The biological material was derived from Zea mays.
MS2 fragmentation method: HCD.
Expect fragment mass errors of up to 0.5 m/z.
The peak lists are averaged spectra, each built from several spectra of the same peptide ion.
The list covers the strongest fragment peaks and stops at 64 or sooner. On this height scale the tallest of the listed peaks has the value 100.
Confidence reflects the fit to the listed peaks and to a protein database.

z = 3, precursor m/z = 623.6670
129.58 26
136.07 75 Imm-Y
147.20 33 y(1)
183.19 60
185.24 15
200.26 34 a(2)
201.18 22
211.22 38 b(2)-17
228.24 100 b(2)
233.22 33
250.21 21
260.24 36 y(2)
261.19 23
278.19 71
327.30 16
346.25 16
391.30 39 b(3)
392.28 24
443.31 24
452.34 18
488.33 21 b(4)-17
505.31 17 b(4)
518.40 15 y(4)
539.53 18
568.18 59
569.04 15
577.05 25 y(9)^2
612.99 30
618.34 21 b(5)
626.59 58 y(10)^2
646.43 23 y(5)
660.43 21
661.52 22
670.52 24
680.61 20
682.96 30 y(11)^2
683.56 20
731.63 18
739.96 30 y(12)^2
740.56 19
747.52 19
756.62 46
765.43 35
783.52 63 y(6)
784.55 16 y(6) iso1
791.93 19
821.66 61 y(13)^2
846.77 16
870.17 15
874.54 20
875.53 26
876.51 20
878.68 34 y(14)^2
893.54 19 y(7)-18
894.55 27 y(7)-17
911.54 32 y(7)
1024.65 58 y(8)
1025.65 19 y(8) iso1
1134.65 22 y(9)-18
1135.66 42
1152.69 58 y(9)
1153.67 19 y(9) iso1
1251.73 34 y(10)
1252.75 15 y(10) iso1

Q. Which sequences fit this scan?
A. LNYNLVQLQHQEELK (99%)

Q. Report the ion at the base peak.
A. That peak, m/z 228.24, is b(2): the first 2 residues (LN), charge 1+.

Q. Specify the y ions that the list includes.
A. y1, y2, y4, y5, y6, y7, y8, y9, y10, y11, y12, y13 and y14.

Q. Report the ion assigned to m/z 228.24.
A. m/z 228.24 is identified as b(2), representing the first 2 residues (LN), charge 1+.

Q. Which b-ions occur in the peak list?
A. b2, b3, b4 and b5.